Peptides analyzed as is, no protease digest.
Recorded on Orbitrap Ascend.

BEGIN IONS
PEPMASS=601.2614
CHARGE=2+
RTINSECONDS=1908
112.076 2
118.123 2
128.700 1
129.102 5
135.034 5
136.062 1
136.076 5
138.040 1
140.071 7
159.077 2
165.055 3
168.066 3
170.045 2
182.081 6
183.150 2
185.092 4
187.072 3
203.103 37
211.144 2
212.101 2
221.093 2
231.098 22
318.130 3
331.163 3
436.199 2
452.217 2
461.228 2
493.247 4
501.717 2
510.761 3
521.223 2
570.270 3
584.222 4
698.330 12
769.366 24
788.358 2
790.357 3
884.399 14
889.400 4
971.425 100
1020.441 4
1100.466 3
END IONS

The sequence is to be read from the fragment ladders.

Precursor neutral mass is 1200.508 Da (m/z 601.2614, charge state 2+).

y-ion series, C-terminus onward, starting at 19.018 (water plus a proton):
y1 182.081: +163.063 = Y
y? 570.270: +388.189 = an unread stretch
y? 698.330: +128.060 = Q
y? 769.366: +71.036 = A
y? 884.399: +115.033 = D
y? 971.425: +87.026 = S
y? 1100.466: +129.041 = E
From the end of the y ladder to the whole peptide (MH+): 101.05 = T

From a start of one proton (1.007), the b ions read from the N-terminal end:
b2 231.098: +230.091 = a mass that would fit E + T, or M + V
b3 318.130: +87.032 = S
b? 788.358: +470.228 = an unread stretch
b? 889.400: +101.042 = T
b? 1020.441: +131.041 = M
Delta (MH+ - H2O - last b): 163.06 = Y

From b 788.358, y 570.270 and the neutral mass: 156.11 = R

The assignment is TESDAQRTMY, and calculation gives its mass as 1200.508 Da.

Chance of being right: 99%
What each peak is: 136.08: imm(Y), 159.08: internal DA-CO, 182.08: y1, 187.07: internal DA, 203.10: a2, 231.10: b2, 318.13: b3, 436.20: b8-H2O^2, 501.72: b9-H2O^2, 570.27: y4, 698.33: y5, 769.37: y6, 788.36: b7, 884.40: y7, 889.40: b8, 971.43: y8, 1020.44: b9, 1100.47: y9